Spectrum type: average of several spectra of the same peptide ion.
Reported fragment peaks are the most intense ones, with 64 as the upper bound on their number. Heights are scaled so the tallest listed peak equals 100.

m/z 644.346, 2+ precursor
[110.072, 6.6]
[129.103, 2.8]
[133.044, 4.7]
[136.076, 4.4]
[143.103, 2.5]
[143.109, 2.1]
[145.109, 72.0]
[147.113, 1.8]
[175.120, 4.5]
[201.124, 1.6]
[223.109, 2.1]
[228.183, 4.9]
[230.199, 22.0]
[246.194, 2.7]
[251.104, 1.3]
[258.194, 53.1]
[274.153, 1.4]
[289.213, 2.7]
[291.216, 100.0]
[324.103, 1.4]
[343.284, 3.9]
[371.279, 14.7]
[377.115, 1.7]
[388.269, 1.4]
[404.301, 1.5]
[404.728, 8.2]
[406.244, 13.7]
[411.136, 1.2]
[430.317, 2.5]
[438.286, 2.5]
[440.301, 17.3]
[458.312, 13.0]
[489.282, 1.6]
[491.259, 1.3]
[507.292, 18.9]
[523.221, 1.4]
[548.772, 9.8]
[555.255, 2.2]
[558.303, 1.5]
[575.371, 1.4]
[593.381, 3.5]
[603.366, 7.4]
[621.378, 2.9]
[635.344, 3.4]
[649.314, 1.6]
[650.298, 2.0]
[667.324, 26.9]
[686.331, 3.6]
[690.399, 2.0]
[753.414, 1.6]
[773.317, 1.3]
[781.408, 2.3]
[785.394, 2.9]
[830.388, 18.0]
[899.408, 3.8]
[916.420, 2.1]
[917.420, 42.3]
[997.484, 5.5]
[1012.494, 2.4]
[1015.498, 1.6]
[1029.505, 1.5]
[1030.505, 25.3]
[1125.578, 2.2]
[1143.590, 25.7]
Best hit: (itraq4)-LISYC(cam)TDK(itraq4)
How sure: 99%
Monoisotopic mass: 1286.6784 Da; Bond coverage: 7 of 7
Peak identities: 133.044 -> immonium C(cam), 136.076 -> immonium Y, 145.109 -> whole tag, 201.124 -> int(IS), 223.109 -> int(SY-CO), 230.199 -> a1, 251.104 -> int(SY), 258.194 -> b1, 291.216 -> y1, 324.103 -> int(YC(cam)), 343.284 -> a2, 371.279 -> b2, 377.115 -> int(C(cam)TD), 406.244 -> y2, 411.136 -> int(SYC(cam)), 430.317 -> a3, 440.301 -> b3-H2O, 458.312 -> b3, 489.282 -> y3-H2O, 507.292 -> y3, 593.381 -> a4, 603.366 -> b4-H2O, 621.378 -> b4, 635.344 -> p-H2O++, 649.314 -> y4-H2O, 650.298 -> y4-NH3, 667.324 -> y4, 753.414 -> a5, 781.408 -> b5, 830.388 -> y5, 899.408 -> y6-H2O, 917.420 -> y6, 997.484 -> b7, 1012.494 -> y7-H2O, 1030.505 -> y7

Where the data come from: Source species: Plasmodium falciparum. Fragmentation type: HCD.